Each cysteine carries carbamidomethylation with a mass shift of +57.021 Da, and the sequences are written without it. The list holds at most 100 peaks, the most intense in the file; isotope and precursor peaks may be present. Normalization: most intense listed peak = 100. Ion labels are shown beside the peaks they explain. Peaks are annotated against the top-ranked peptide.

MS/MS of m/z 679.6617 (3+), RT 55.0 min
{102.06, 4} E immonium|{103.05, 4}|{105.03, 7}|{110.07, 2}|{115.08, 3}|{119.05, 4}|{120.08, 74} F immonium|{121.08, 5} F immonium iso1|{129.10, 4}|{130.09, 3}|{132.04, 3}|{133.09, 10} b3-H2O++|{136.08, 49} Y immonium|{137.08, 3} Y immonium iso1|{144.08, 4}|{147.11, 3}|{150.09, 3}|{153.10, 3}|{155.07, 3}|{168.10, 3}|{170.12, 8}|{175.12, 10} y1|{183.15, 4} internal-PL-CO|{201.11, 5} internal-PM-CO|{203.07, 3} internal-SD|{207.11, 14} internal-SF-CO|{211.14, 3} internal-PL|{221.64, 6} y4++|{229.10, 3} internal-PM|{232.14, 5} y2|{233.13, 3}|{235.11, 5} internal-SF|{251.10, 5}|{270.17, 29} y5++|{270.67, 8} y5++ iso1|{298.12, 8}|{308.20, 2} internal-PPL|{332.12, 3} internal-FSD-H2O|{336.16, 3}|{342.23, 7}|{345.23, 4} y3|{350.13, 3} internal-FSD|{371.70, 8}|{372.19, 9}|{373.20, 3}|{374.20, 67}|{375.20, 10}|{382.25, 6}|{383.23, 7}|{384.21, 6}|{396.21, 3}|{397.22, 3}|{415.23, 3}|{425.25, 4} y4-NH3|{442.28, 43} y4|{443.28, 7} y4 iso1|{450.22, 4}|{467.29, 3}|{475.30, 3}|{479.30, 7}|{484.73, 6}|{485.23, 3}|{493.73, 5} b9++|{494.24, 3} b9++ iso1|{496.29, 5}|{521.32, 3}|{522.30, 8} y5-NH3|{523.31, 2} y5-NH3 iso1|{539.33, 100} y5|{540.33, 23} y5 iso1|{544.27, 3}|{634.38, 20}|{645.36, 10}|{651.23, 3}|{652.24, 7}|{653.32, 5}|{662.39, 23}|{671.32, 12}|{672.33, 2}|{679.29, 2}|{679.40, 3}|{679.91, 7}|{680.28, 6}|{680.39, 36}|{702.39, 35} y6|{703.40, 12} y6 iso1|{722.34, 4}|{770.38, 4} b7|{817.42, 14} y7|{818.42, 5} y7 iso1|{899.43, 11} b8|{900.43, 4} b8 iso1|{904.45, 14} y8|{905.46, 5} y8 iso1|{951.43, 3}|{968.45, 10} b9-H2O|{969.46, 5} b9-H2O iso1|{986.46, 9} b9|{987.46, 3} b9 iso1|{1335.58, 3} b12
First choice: PGKPMCVESFSDYPPLGR (0.99)
Formula: C90H137N23O27S2
Theoretical neutral mass: 2035.9496 Da
Error: +6.7 ppm
Bonds covered: 11 of 17
Stretches of unproven order: P1-V7

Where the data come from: Sampled organism(s): Homo sapiens. Experimental condition: strain: A431; material: cells; extract: streptavidin-enriched probe-labelled cysteine peptides; method: light/heavy isotopic azido-biotin labelling, quantification. The fragments were produced by HCD.